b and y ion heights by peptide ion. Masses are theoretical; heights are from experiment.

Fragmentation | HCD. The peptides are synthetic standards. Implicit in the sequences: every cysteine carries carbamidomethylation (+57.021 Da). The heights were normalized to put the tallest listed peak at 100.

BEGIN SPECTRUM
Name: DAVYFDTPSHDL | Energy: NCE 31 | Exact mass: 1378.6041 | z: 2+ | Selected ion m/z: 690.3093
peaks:
(1193.547,5) "y(10)",(1094.479,61) "y(9)",(931.416,61) "y(8)"
(784.347,38) "y(7)",(669.320,44) "y(6)",(568.273,82) "y(5)"
(471.220,8) "y(4)",(449.203,11) "b(4)",(384.188,25) "y(3)"
(286.140,100) "b(3)",(247.129,4) "y(2)",(187.071,82) "b(2)"
(132.102,7) "y(1)"
END SPECTRUM

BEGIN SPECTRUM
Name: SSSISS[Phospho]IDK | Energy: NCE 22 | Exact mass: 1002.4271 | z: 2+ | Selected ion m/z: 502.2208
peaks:
(916.402,7) "y(8)",(857.329,1) "b(8)",(829.370,100) "y(7)"
(742.338,30) "y(6)",(629.254,46) "y(5)",(542.222,7) "y(4)"
(462.219,2) "b(5)",(458.705,10) "y(8)++",(415.189,13) "y(7)++"
(375.224,2) "y(3)",(375.187,4) "b(4)",(262.140,6) "y(2)"
(262.103,8) "b(3)",(175.071,53) "b(2)",(147.113,8) "y(1)"
END SPECTRUM

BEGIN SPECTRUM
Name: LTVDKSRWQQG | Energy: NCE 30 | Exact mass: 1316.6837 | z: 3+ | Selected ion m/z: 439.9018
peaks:
(1004.491,30) "y(8)",(889.464,14) "y(7)",(761.369,30) "y(6)"
(674.337,8) "y(5)",(602.807,100) "y(10)++",(557.804,11) "b(9)++"
(552.283,56) "y(9)++",(502.749,39) "y(8)++",(493.775,17) "b(8)++"
(445.236,23) "y(7)++",(215.139,49) "b(2)",(204.098,14) "y(2)"
END SPECTRUM

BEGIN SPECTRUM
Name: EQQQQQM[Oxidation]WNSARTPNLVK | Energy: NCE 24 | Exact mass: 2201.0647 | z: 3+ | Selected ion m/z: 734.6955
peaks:
(972.989,53) "y(16)++",(908.960,74) "y(15)++",(844.930,100) "y(14)++"
(780.901,94) "y(13)++",(716.872,65) "y(12)++",(642.284,3) "b(5)"
(570.361,3) "y(5)",(550.315,32) "y(10)++",(514.226,3) "b(4)"
(493.293,26) "y(9)++",(449.777,3) "y(8)++",(386.167,9) "b(3)"
(258.108,18) "b(2)",(147.113,6) "y(1)"
END SPECTRUM

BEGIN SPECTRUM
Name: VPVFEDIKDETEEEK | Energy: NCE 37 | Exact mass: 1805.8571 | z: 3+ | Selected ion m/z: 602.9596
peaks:
(1511.675,4) "y(12)",(1364.606,12) "y(11)",(1235.564,24) "y(10)"
(1120.537,17) "y(9)",(1007.453,52) "y(8)",(879.358,100) "y(7)"
(854.402,11) "y(14)++",(805.875,27) "y(13)++",(764.331,26) "y(6)"
(756.341,76) "y(12)++",(687.335,10) "b(6)",(682.807,12) "y(11)++"
(635.288,22) "y(5)",(618.286,13) "y(10)++",(560.772,29) "y(9)++"
(534.241,9) "y(4)",(504.230,29) "y(8)++",(405.198,16) "y(3)"
(296.197,5) "b(3)",(197.128,94) "b(2)",(147.113,34) "y(1)"
END SPECTRUM

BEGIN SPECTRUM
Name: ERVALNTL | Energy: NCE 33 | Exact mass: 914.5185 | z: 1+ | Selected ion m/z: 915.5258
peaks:
(786.483,100) "y(7)",(784.431,31) "b(7)",(683.383,29) "b(6)"
(569.341,15) "b(5)",(456.257,23) "b(4)",(385.219,13) "b(3)"
(347.193,11) "y(3)",(286.151,54) "b(2)"
END SPECTRUM

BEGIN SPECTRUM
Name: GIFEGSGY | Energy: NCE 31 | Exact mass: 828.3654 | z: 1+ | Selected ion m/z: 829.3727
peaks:
(659.267,22) "y(6)",(512.199,28) "y(5)",(447.224,15) "b(4)"
(383.156,23) "y(4)",(326.135,21) "y(3)",(318.181,100) "b(3)"
(239.103,76) "y(2)",(182.081,36) "y(1)",(171.113,30) "b(2)"
END SPECTRUM

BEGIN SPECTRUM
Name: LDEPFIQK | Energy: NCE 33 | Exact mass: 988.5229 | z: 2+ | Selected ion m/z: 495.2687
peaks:
(876.446,62) "y(7)",(843.425,10) "b(7)",(761.419,22) "y(6)"
(632.377,100) "y(5)",(602.282,9) "b(5)",(535.324,12) "y(4)"
(388.255,28) "y(3)",(358.161,8) "b(3)",(316.692,8) "y(5)++"
(275.171,31) "y(2)",(229.118,76) "b(2)",(147.113,79) "y(1)"
END SPECTRUM

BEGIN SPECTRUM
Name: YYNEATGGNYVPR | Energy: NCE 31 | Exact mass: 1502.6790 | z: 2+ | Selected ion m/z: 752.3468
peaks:
(1340.623,4) "y(12)",(1177.560,60) "y(11)",(1063.517,32) "y(10)"
(934.474,80) "y(9)",(863.437,100) "y(8)",(762.389,78) "y(7)"
(705.368,16) "y(6)",(648.346,6) "y(5)",(641.257,3) "b(5)"
(570.219,9) "b(4)",(534.303,8) "y(4)",(441.177,18) "b(3)"
(371.240,14) "y(3)",(327.134,30) "b(2)",(272.172,66) "y(2)"
(175.119,13) "y(1)"
END SPECTRUM

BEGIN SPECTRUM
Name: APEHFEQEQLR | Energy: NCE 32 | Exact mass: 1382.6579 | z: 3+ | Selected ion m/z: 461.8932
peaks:
(1215.575,4) "y(9)",(1086.533,14) "y(8)",(968.411,2) "b(8)"
(949.474,88) "y(7)",(839.368,5) "b(7)",(802.405,66) "y(6)"
(711.310,15) "b(6)",(673.363,74) "y(5)",(656.818,58) "y(10)++"
(608.291,16) "y(9)++",(605.280,3) "b(10)++",(582.267,14) "b(5)"
(545.304,100) "y(4)",(543.770,93) "y(8)++",(484.709,1) "b(8)++"
(475.241,3) "y(7)++",(435.199,13) "b(4)",(420.188,4) "b(7)++"
(416.262,89) "y(3)",(356.158,8) "b(6)++",(337.185,1) "y(5)++"
(298.140,1) "b(3)",(291.637,1) "b(5)++",(288.203,48) "y(2)"
(208.634,1) "y(3)++",(175.119,67) "y(1)",(169.097,11) "b(2)"
END SPECTRUM

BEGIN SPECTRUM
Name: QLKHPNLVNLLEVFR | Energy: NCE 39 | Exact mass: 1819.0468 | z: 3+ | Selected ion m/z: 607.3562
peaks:
(1313.758,8) "y(11)",(1216.705,4) "y(10)",(1102.662,9) "y(9)"
(989.578,27) "y(8)",(890.509,100) "y(7)",(831.484,2) "b(7)"
(776.466,33) "y(6)",(718.399,5) "b(6)",(663.382,83) "y(5)"
(550.298,73) "y(4)",(507.304,5) "b(4)",(465.780,1) "b(8)++"
(421.256,39) "y(3)",(416.245,4) "b(7)++",(370.245,1) "b(3)"
(359.703,12) "b(6)++",(322.187,12) "y(2)",(242.150,5) "b(2)"
(175.119,30) "y(1)"
END SPECTRUM

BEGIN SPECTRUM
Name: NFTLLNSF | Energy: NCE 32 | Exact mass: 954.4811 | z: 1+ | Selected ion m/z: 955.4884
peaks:
(589.334,12) "b(5)",(476.250,25) "b(4)",(367.161,6) "y(3)"
(363.166,56) "b(3)",(262.119,100) "b(2)",(253.118,8) "y(2)"
END SPECTRUM

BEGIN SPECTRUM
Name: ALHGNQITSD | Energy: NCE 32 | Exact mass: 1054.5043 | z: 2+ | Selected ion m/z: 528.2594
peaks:
(835.442,14) "b(8)",(734.394,47) "b(7)",(621.310,100) "b(6)"
(493.252,21) "b(5)",(418.225,11) "b(8)++",(379.209,6) "b(4)"
(322.187,20) "b(3)",(322.124,18) "y(3)",(311.159,10) "b(6)++"
(221.077,85) "y(2)",(134.045,22) "y(1)"
END SPECTRUM